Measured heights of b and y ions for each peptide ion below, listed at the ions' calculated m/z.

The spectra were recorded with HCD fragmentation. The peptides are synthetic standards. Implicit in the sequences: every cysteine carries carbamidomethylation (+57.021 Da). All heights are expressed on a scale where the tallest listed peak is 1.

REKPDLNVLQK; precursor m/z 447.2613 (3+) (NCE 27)
```text
147.113 = 0.78 <y1>,
244.166 = 0.08 <y4 2+>,
275.171 = 0.18 <y2>,
286.151 = 0.12 <b2>,
313.666 = 0.40 <b5 2+>,
370.208 = 0.23 <b6 2+>,
388.255 = 0.29 <y3>,
414.246 = 0.35 <b3>,
415.243 = 0.05 <y7 2+>,
427.230 = 0.22 <b7 2+>,
463.769 = 0.18 <y8 2+>,
476.764 = 1.00 <b8 2+>,
487.324 = 0.25 <y4>,
511.299 = 0.12 <b4>,
533.306 = 0.44 <b9 2+>,
597.336 = 0.13 <b10 2+>,
601.367 = 0.40 <y5>,
626.326 = 0.23 <b5>,
714.451 = 0.23 <y6>,
739.410 = 0.13 <b6>,
829.478 = 0.06 <y7>,
853.453 = 0.10 <b7>,
952.521 = 0.05 <b8>,
1065.605 = 0.06 <b9>
```

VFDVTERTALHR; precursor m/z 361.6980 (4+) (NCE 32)
```text
156.593 = 0.02 <y2 2+>,
175.119 = 0.48 <y1>,
213.135 = 0.01 <y3 2+>,
247.144 = 0.03 <b2>,
312.178 = 0.10 <y2>,
362.171 = 0.04 <b3>,
377.228 = 0.15 <y6 2+>,
425.262 = 0.07 <y3>,
441.749 = 0.14 <y7 2+>,
474.743 = 0.03 <b8 2+>,
492.273 = 1.00 <y8 2+>,
496.299 = 0.07 <y4>,
541.807 = 0.70 <y9 2+>,
597.347 = 0.14 <y5>,
599.320 = 0.81 <y10 2+>
```

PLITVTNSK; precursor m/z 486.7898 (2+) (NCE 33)
```text
147.113 = 0.12 <y1>,
211.144 = 1.00 <b2>,
234.145 = 0.16 <y2>,
324.228 = 0.09 <b3>,
348.188 = 0.25 <y3>,
425.276 = 0.04 <b4>,
449.235 = 0.55 <y4>,
548.304 = 0.25 <y5>,
649.352 = 0.80 <y6>,
762.436 = 0.92 <y7>,
875.520 = 0.35 <y8>
```